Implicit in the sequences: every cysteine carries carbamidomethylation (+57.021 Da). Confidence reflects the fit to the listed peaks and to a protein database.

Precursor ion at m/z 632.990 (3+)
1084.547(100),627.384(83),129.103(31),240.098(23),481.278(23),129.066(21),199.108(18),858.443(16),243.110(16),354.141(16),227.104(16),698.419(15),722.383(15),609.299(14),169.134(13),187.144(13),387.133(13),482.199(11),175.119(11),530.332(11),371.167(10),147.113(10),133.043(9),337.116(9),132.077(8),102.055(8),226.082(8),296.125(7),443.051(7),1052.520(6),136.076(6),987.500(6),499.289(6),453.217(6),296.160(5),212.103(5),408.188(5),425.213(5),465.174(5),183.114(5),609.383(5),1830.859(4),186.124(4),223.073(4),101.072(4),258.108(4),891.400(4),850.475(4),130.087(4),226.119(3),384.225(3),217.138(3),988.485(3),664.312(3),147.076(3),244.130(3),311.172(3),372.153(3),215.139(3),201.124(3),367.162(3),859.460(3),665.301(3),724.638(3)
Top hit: EQNQVTIPECAPPTGKK (confidence 0.99)
Modifications: only the fixed ones; Molecular formula: C80H133N23O28S; Monoisotopic mass: 1895.9411 Da; Explained intensity: 71%; Backbone bonds with an ion: 10 of 16; Protein match: NADPH-dependent glutamate synthase (sudA, A0A0B7GTF1); Precursor neutral mass: 1895.948 Da
Peak annotations: y(1) (147.113), y(4)^2 (217.138), y(5) (530.332), y(6) (627.384), y(7) (698.419), y(8) (858.443), y(9) (987.500), y(10) (1084.547), b(2) (258.108), b(3) (372.153), y(1)-H2O (129.103), y(1)-NH3 (130.087), y(6)-H2O (609.383), b(2)-H2O (240.098), b(3)-H2O (354.141), b(4)-H2O (482.199), a(1) (102.055), VT-H2O internal (183.114), GK internal (186.124), TI-CO internal (187.144), PT internal (199.108), VT internal (201.124), TI internal (215.139), PE internal (227.104), QN internal (243.110), PPT internal (296.160), QNQ internal (371.167), PTGK internal (384.225), PEC internal (387.133), PPTGK internal (481.278), immonium Q (101.072), immonium C(cam) (133.043)

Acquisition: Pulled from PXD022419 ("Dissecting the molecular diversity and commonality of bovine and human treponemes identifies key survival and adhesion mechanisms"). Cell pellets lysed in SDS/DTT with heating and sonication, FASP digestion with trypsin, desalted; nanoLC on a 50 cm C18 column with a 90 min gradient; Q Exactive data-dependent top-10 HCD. Experimental condition: material: cell pellet. For digestion, trypsin was used. Run on Q Exactive.